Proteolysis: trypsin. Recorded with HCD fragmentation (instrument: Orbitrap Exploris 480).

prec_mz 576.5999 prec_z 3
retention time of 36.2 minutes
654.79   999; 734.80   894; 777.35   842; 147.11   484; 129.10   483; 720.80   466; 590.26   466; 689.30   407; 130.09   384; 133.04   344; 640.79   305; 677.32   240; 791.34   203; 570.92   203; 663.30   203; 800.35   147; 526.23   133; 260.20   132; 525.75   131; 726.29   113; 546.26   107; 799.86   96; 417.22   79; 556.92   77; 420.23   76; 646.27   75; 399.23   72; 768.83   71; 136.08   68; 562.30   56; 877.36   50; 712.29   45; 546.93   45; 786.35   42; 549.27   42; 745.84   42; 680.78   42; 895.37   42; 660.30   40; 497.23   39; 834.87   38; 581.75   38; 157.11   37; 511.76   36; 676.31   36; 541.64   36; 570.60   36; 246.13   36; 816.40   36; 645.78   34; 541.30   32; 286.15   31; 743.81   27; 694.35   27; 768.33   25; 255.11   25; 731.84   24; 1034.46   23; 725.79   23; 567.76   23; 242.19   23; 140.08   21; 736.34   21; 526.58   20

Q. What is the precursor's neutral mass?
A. (m/z − 1.00728) × 3 = 1726.778 Da.

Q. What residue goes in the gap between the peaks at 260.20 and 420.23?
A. The spacing of 160.03 matches cysteine (C) with carbamidomethylation, whose residue mass is 160.03.

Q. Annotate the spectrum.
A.
  147.11 y1
  260.20 y2
  420.23 y3
  549.27 y4
  895.37 y7
  526.23 y8(2+)
  786.35 y12(2+)
  286.15 b2
  399.23 b3
  562.30 b4
  677.32 b5
  417.22 b6(2+)
  497.23 b7(2+)
  590.26 b9(2+)
  654.79 b10(2+)
  734.80 b11(2+)
  791.34 b12(2+)
  129.10 y1-H2O
  130.09 y1-NH3
  242.19 y2-H2O
  777.35 y12-H2O(2+)
  660.30 b5-NH3
  816.40 b6-NH3
  581.75 b9-NH3(2+)
  645.78 b10-H2O(2+)
  646.27 b10-NH3(2+)
  725.79 b11-H2O(2+)
  726.29 b11-NH3(2+)
  570.60 parent-H2O(3+)
  570.92 parent-NH3(3+)
  133.04 imm C(cam)
  136.08 imm Y

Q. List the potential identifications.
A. RELYDRC(cam)GEEC(cam)LK
Probability: 0.99
Competing matches: none

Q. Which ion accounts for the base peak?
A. m/z 654.79 is due to b10(2+), that is, the first 10 residues (RELYDRCGEE), charge 2+.

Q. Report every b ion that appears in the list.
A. b2, b3, b4, b5, b6, b7, b9, b10, b11 and b12.

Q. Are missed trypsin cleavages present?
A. Yes: after R1 and R6 (2 in all).

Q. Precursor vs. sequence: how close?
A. The mass error is +0.7 ppm, as the calculated m/z is 576.5995.